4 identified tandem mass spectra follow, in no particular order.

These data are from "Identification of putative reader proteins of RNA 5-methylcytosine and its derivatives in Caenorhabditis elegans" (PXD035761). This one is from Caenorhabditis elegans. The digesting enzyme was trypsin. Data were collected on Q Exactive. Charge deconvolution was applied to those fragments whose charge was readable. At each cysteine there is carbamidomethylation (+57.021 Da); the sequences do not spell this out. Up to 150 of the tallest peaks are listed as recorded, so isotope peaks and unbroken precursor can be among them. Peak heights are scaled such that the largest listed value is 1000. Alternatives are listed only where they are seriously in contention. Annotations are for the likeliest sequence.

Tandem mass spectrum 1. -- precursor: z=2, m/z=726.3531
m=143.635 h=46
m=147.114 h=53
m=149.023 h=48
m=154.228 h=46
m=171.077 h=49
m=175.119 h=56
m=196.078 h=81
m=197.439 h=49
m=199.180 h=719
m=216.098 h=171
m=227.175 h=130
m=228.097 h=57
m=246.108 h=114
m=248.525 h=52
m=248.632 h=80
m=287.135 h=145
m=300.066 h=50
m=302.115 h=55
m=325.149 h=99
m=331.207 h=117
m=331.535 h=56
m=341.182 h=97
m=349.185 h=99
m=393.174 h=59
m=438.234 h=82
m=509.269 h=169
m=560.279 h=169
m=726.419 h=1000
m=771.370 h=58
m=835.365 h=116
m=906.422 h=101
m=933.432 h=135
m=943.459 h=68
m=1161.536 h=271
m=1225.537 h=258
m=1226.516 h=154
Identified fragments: 175.119 (y1 +R), 331.207 (y3 +GV), 835.365 (y7), 906.422 (y8 +A), 1225.537 (y11 +SMT), 227.175 (b2 +II), 771.370 (y7-CH4SO), 943.459 (y9-CH4SO), 1161.536 (y11-CH4SO), 199.180 (a2)
Best match: IISMTAM(+15.99)NQDGVR (strong)
Error: +0.6 ppm | Cleavages seen: 5 of 12 | Protein's organism: Caenorhabditis elegans

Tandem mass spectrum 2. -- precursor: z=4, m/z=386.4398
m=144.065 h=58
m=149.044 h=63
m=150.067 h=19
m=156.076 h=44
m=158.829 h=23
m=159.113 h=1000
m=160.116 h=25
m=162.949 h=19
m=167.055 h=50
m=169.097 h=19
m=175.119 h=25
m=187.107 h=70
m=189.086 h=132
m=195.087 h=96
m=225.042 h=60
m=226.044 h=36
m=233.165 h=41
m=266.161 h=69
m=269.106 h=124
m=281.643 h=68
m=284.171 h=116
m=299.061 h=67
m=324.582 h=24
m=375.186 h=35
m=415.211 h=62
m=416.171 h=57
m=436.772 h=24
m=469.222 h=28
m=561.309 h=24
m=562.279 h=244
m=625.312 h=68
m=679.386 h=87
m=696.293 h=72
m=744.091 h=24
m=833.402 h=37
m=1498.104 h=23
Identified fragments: 284.171 (y2 +HK), 415.211 (y3 +M), 562.279 (y4 +F), 281.643 (y4++), 833.402 (y7 +DGV), 187.107 (b2 +SV), 266.161 (y2-H2O), 169.097 (b2-H2O), 159.113 (a2), 195.087 (GH internal), 269.106 (MH internal), 416.171 (FMH internal), 160.116 (a2 M+1)
Best match: SVDTGHLDGVFMHK (strong)
Error: +0.3 ppm | Cleavages seen: 5 of 13 | Protein's organism: Caenorhabditis elegans

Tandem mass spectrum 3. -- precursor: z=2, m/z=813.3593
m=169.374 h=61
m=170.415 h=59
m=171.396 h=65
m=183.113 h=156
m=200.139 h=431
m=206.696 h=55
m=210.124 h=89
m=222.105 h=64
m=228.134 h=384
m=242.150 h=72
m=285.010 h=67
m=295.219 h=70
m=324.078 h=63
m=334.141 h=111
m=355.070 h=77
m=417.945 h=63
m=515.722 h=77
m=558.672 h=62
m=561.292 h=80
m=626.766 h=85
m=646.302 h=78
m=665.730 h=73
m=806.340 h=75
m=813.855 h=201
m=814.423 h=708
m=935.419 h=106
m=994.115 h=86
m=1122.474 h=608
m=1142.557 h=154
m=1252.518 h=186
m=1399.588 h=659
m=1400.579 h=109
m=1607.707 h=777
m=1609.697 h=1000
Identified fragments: 561.292 (y4), 1122.474 (y9), 228.134 (b2 +QV), 210.124 (b2-H2O), 200.139 (a2), 334.141 (FEG internal)
Best match: QVFEGMDEEEREK (strong)
Error: +0.1 ppm | Cleavages seen: 3 of 12 | Protein's organism: Caenorhabditis elegans

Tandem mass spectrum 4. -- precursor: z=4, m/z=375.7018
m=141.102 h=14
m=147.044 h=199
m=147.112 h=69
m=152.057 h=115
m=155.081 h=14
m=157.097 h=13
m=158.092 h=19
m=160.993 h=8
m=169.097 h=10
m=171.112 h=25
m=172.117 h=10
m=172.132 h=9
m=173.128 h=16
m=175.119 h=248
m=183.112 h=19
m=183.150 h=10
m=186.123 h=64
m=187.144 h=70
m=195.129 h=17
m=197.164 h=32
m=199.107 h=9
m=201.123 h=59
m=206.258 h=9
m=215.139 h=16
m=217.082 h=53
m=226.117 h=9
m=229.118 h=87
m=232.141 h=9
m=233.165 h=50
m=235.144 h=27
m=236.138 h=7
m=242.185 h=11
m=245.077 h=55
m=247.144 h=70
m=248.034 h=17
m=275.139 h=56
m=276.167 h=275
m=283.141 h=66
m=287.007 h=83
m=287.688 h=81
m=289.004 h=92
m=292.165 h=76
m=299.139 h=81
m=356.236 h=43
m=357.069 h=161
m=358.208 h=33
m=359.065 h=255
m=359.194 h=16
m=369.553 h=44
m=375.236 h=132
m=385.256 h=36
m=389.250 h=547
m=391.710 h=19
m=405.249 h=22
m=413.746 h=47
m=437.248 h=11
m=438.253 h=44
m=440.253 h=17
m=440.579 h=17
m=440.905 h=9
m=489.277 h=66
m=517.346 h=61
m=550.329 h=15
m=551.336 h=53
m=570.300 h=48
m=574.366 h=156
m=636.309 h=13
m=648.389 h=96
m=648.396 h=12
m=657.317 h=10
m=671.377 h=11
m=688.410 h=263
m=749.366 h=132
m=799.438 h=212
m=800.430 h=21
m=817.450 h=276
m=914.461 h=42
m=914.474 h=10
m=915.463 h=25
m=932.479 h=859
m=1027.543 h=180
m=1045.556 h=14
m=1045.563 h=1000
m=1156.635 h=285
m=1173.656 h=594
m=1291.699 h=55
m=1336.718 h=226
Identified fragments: 175.119 (y1 +R), 276.167 (y2 +T), 389.250 (y3 +I), 195.129 (y3++), 517.346 (y4 +K), 574.366 (y5 +G), 287.688 (y5++), 688.410 (y6 +N), 817.450 (y7 +E), 932.479 (y8 +D), 1045.563 (y9 +I), 1173.656 (y10 +K), 1336.718 (y11 +Y), 158.092 (y1-NH3), 186.123 (y3-H2O++), 671.377 (y6-NH3), 799.438 (y7-H2O), 800.430 (y7-NH3), 914.474 (y8-H2O), 1027.543 (y9-H2O), 1156.635 (y10-NH3), 299.139 (a2), 187.144 (IT-CO internal), 201.123 (ID-CO internal), 215.139 (IT internal), 217.082 (DE-CO internal), 229.118 (ID internal), 242.185 (KI internal), 245.077 (DE internal), 292.165 (YK internal), 405.249 (YKI internal)
Best match: YYKIDENGKITR (very strong)
Error: +0.1 ppm | Cleavages seen: 11 of 11 | Protein's organism: Caenorhabditis elegans